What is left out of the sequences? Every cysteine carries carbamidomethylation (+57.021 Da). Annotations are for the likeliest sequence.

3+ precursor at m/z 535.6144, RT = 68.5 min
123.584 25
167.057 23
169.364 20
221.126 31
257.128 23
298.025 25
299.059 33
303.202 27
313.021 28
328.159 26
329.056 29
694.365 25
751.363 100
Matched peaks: [(303.202, "y3"), (751.363, "y7"), (328.159, "b3"), (694.365, "y13-H2O^2+")]
Proposed peptides:
1. AQQQLTAIGDEFGVK [low]
Measured neutral mass: 1603.821 Da

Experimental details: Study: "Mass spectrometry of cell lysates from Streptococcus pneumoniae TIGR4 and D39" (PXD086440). Organisms in this study: Streptococcus pneumoniae TIGR4 and Streptococcus pneumoniae D39. Digestion of the proteins employed trypsin. Which instrument? Q Exactive HF.